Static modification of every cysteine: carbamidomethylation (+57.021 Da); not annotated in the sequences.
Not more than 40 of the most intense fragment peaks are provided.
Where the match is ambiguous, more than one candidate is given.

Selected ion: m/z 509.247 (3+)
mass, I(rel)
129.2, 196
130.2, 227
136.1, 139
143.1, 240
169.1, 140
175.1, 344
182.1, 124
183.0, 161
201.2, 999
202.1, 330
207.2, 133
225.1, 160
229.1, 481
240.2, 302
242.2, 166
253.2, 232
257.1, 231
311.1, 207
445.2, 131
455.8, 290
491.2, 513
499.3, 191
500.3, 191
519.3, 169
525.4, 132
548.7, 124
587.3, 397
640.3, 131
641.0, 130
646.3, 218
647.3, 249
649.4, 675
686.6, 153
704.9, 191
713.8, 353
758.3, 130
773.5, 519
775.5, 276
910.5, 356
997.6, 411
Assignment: VESNVSHSVSTSHR (firm)
Elemental formula: C61H100N22O24 | Monoisotopic mass: 1524.7281 Da | From protein: Formate/nitrite transporter (AB1Y20_000475, A0AB34K5F7) | Residues: 2-15 | Neutral mass: 1524.719 Da
Peak identities:
y1 175.1
a2 201.2
b2 229.1
y8++ 455.8
y9++ 499.3
y4 500.3
y10++ 548.7
y5 587.3
y12-H2O++ 640.3
y12++ 649.4
y13-H2O++ 704.9
y13++ 713.8
y7 773.5
y8 910.5
y9 997.6

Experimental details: Sampled organism(s): Prymnesium parvum. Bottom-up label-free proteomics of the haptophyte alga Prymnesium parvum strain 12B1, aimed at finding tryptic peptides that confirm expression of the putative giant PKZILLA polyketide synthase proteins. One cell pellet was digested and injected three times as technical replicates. Sample conditions: strain: 12B1; material: lyophilized cell pellet; extract: tryptic peptides (urea/SDS lysate). Protease used: trypsin. Fragmentation by HCD; spectra measured on Orbitrap Fusion. Low-resolution MS/MS; allow 0.5 m/z on fragment masses.